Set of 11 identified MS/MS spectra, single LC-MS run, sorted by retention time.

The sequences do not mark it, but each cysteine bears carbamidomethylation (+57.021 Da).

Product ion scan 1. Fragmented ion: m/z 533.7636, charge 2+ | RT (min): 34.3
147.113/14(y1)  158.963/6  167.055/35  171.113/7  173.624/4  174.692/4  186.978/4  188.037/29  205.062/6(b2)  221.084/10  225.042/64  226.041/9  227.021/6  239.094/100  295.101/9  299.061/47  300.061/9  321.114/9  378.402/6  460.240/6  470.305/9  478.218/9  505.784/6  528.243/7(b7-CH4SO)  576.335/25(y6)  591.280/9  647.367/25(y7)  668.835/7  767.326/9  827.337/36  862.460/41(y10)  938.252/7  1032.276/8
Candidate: GM[+15.9949]GSAATSAAVK (prob. 90%)

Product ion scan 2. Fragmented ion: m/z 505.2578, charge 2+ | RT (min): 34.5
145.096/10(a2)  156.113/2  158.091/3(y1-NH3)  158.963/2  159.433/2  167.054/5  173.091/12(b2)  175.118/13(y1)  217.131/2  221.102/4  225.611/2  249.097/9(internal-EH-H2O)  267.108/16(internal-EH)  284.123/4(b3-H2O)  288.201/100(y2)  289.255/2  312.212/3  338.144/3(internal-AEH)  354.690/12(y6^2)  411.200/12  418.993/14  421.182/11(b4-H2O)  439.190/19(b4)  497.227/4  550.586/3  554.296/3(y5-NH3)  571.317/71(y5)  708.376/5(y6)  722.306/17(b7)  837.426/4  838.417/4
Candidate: TAEHPADIR (prob. 99%)

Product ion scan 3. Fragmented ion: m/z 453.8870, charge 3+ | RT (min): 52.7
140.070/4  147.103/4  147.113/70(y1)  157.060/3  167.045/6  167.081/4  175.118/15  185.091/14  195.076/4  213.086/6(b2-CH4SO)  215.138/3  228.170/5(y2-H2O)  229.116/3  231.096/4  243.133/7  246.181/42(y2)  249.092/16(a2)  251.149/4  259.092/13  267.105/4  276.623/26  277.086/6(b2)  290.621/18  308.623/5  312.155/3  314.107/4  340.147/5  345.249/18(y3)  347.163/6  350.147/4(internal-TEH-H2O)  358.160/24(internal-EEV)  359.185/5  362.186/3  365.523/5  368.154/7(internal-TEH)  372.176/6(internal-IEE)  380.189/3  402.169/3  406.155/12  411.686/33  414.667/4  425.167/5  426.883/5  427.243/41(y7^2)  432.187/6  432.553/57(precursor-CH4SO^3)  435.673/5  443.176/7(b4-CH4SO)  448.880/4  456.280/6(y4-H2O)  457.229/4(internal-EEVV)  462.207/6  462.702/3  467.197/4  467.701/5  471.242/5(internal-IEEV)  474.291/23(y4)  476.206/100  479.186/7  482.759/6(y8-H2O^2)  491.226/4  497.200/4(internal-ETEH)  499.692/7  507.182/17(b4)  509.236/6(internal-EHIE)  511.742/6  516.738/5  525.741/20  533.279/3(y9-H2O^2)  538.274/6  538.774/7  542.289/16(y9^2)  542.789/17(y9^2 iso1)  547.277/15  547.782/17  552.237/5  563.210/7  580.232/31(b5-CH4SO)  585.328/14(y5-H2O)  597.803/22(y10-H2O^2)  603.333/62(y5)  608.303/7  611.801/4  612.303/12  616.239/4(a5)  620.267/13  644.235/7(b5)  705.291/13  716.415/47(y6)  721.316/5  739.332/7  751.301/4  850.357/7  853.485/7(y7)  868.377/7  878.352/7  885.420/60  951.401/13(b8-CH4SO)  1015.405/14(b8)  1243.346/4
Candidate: M[+15.9949]ETEHIEEVVK (prob. 99%)

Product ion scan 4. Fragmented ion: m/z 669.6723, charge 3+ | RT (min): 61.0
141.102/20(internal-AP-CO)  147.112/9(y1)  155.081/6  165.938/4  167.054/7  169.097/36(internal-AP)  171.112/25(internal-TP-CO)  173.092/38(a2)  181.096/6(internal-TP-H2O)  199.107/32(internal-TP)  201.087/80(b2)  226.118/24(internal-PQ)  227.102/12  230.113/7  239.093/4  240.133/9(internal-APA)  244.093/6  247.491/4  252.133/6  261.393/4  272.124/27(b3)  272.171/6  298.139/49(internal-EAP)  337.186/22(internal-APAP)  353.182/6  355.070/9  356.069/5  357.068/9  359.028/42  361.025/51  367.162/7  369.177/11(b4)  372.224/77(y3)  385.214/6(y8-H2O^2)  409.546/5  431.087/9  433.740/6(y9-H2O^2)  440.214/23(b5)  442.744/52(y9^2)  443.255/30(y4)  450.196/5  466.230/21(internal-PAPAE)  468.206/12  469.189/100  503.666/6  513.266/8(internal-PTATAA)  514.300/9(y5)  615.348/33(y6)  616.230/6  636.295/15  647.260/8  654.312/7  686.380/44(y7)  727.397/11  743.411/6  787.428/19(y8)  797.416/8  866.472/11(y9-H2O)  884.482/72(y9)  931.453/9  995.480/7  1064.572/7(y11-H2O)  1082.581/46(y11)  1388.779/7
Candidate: AEAPAPAESTPTPTATAAPQK (prob. 99%)

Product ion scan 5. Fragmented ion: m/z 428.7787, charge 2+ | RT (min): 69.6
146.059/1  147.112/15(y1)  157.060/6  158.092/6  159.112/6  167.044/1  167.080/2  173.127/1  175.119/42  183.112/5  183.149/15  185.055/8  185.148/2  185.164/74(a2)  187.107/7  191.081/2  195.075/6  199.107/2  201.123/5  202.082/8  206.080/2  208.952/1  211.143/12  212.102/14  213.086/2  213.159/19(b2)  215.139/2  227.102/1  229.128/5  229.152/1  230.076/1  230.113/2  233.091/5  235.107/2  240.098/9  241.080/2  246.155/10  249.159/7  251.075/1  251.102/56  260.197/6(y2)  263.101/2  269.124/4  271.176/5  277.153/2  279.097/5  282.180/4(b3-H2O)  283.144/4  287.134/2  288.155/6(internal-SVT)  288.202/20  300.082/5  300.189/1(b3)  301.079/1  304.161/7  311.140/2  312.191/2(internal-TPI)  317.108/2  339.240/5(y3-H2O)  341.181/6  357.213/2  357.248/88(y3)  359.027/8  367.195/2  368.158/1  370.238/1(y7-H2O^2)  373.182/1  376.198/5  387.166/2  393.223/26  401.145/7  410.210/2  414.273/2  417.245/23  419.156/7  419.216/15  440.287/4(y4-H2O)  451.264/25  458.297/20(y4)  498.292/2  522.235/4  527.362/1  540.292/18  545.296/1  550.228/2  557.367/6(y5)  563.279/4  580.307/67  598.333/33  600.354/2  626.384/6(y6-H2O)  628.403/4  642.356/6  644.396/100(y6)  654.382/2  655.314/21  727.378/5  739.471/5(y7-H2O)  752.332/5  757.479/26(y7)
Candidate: VLSVTPIK (prob. 99%)
Further peaks fit a co-eluting peptide: SNDFFAR (2+), giving 175.119 is y1, 202.082 is b2, 246.155 is y2, 317.108 is b3, 393.223 is y3, 540.292 is y4, 655.314 is y5

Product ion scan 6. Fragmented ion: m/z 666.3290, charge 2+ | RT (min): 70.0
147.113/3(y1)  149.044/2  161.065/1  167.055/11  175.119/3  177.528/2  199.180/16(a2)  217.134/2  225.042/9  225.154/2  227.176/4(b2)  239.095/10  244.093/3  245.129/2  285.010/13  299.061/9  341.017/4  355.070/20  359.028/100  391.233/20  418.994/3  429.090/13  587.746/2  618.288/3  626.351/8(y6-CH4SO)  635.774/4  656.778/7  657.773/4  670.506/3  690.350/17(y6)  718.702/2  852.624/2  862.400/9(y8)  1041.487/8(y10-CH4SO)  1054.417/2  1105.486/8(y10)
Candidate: LLDQGDPM[+15.9949]GEIK (prob. 90%)

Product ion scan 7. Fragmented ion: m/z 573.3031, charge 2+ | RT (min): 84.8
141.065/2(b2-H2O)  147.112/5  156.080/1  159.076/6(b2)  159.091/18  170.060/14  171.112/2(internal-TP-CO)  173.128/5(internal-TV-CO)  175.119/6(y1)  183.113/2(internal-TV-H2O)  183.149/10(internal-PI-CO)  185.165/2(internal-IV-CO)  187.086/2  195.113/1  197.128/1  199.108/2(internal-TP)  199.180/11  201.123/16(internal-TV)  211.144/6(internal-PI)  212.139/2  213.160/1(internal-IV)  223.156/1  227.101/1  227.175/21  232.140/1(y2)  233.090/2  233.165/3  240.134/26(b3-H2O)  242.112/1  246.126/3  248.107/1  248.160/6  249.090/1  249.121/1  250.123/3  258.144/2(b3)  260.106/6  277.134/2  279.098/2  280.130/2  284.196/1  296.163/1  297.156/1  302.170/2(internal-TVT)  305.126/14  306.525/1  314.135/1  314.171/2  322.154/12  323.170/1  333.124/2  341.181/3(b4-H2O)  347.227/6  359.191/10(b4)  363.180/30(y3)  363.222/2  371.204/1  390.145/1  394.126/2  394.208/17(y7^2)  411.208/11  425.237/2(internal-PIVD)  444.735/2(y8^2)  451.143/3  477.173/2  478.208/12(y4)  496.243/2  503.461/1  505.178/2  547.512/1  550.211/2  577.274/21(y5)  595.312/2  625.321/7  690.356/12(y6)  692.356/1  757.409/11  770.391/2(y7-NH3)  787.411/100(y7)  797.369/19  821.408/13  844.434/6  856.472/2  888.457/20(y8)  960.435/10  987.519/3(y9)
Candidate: GTVTPIVDMGR (prob. 99%)

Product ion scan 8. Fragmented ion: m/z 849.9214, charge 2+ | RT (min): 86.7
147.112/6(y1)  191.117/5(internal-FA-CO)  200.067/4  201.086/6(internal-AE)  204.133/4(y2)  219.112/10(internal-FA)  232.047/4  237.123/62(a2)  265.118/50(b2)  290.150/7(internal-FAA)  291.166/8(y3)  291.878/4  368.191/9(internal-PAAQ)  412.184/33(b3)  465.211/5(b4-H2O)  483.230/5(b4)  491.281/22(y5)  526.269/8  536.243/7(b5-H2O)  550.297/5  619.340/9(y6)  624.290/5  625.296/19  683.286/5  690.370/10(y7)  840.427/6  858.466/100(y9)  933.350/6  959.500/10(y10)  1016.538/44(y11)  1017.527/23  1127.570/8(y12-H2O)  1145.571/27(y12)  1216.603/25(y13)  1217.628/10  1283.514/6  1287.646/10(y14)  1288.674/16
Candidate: TYFAAEGTPAAQSLSGK (prob. 99%)

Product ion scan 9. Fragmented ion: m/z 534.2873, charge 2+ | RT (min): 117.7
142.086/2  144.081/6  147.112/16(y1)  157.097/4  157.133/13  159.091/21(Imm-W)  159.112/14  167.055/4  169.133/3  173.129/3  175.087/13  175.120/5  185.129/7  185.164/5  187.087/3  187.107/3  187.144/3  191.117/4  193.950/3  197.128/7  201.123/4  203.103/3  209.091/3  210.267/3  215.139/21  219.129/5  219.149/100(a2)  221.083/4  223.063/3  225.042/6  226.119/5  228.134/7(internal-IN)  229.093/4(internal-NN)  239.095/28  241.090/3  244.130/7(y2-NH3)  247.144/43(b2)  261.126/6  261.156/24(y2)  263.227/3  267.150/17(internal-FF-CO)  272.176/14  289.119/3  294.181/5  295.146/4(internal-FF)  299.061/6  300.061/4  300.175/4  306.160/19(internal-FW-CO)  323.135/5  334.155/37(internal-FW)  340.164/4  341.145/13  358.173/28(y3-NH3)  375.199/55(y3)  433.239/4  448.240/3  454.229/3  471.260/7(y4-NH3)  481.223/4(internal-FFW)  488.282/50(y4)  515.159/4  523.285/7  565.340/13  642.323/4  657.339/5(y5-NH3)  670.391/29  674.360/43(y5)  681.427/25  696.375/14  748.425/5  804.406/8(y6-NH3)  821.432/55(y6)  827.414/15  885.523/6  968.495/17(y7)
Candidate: VFFWINNK (prob. 99%)

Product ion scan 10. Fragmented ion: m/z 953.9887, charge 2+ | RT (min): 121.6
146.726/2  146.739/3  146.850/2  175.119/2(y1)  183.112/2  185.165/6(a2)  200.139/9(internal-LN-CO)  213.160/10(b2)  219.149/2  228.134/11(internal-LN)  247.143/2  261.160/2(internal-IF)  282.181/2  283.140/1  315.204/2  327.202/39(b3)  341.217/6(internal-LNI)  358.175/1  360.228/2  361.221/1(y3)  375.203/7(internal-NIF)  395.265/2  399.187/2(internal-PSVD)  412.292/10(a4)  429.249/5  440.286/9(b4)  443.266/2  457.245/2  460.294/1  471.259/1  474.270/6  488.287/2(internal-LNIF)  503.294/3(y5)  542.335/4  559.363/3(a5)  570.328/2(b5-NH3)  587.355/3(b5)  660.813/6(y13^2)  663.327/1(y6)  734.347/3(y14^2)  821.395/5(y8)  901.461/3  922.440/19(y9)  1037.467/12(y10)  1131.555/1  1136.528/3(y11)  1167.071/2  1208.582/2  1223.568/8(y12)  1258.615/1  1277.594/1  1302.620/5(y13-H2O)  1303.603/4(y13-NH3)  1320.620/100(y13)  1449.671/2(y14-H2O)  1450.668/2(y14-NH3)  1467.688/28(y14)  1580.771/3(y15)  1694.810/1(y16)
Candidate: VLNIFPSVDTGTCAASVR (prob. 99%)

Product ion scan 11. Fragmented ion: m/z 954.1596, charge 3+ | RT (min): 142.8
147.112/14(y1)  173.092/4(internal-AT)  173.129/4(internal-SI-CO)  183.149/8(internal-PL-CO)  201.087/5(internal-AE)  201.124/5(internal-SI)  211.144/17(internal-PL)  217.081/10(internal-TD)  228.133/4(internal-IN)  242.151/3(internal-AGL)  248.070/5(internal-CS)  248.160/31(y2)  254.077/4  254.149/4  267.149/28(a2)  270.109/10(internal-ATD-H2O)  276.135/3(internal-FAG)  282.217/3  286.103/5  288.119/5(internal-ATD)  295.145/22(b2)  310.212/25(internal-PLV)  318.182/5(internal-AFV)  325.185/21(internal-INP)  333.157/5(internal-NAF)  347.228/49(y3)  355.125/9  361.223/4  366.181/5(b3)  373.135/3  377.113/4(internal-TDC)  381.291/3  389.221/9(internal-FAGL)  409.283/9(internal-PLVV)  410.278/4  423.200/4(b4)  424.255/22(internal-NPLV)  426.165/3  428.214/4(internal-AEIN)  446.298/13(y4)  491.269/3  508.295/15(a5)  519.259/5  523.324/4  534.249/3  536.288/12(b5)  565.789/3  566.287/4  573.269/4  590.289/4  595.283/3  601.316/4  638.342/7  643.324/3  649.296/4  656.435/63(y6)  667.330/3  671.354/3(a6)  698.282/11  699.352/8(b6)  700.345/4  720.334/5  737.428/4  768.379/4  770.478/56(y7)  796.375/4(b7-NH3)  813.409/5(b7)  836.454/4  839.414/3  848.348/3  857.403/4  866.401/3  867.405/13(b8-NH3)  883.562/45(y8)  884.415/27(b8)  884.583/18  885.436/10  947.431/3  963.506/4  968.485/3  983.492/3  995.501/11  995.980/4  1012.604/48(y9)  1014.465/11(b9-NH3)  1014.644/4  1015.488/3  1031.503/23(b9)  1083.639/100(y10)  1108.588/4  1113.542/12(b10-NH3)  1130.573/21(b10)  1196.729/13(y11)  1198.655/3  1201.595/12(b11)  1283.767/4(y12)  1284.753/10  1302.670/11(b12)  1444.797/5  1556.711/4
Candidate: FFAGLYNAFVATDCSIAEINPLVVTK (prob. 99%)

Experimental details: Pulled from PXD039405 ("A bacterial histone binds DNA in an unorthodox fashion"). Whole cell extracts or sucrose-gradient fractions digested with LysC/trypsin (iST PreOmics kit); nano-LC C18 with DMSO/formic acid gradients; data-dependent positive mode on Q Exactive (HCD) or LTQ Orbitrap Velos (CID); MaxQuant label-free quantification. Sample details: organism: Bdellovibrio bacteriovorus; material: cells; extract: whole cell extract; method: Q Exactive, HCD, 120 min gradient. Digestion enzyme: trypsin. Fragmentation by HCD.